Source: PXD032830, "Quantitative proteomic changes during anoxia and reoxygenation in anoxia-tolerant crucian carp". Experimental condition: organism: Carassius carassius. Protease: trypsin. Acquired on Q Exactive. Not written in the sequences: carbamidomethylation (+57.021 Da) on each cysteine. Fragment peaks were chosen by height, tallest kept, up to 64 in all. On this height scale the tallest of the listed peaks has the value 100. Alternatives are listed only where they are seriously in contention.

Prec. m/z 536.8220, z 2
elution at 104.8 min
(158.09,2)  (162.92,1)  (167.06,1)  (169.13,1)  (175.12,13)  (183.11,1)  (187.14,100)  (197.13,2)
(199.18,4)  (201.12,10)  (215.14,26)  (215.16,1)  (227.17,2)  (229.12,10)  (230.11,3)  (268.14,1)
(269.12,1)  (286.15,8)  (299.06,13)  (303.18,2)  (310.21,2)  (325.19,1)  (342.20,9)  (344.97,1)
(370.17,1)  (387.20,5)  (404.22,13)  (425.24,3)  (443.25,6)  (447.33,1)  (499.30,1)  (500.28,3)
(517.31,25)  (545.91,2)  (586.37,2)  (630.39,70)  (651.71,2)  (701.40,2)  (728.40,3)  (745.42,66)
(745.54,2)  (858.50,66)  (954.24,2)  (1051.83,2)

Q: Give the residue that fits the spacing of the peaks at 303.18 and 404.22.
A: The two peaks differ by 101.04; this matches threonine (T), residue mass 101.05.

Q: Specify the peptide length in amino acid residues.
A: Its length is 9 residues.

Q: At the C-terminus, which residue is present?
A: Residue: arginine (R).

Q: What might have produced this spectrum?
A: TLIDILTQR (confident, 99%)

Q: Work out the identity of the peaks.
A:
ion	m/z
y1	175.12
y2	303.18
y3	404.22
y4	517.31
y5	630.39
y6	745.42
y7	858.50
b2	215.14
b4	443.25
y1-NH3	158.09
y2-NH3	286.15
y3-NH3	387.20
y4-H2O	499.30
y4-NH3	500.28
y6-NH3	728.40
b2-H2O	197.13
b3-H2O	310.21
b4-H2O	425.24
a2	187.14
internal-LI-CO	199.18
internal-ID-CO	201.12
internal-LI	227.17
internal-ID	229.12
internal-TQ	230.11
internal-LID	342.20

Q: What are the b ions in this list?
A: b2 and b4.